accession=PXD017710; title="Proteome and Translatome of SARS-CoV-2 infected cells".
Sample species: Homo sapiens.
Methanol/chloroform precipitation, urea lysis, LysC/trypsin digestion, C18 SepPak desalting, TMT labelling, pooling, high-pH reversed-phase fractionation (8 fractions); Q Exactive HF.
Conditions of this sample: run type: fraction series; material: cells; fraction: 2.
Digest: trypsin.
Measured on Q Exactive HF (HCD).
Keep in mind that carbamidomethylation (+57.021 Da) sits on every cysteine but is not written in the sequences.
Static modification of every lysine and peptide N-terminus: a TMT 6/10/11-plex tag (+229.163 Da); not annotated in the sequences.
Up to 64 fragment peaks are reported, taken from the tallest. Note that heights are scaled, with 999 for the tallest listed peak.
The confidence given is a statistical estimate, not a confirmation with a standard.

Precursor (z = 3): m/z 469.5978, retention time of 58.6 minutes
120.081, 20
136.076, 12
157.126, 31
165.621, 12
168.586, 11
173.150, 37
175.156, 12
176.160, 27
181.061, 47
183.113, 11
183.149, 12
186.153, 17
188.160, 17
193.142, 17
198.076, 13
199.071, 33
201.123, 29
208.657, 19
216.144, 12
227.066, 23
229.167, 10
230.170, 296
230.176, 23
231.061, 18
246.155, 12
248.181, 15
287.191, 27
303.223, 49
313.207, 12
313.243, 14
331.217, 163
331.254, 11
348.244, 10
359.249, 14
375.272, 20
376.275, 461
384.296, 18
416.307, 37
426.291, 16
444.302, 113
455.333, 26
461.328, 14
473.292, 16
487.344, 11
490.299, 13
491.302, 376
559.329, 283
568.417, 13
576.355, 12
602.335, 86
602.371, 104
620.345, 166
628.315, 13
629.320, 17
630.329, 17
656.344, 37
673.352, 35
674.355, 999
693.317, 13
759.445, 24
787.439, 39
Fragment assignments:
whole tag 230.170
int. DD 231.061
y2 2+ 246.155
a1 303.223
b1 331.217
y1-NH3 359.249
y1 376.275
a2 416.307
b2-H2O 426.291
b2 444.302
y2-H2O 473.292
y2 491.302
b3 559.329
y3-H2O 602.335
y3 620.345
b4-H2O 656.344
b4 674.355
a5 759.445
b5 787.439
Best candidate: TIDDLEDK
Match probability: 99%
Mods: only the fixed ones | Calculated monoisotopic mass: 1405.7706 Da | Mass error: +0.7 ppm | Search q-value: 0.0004 | Stretches of unproven order: none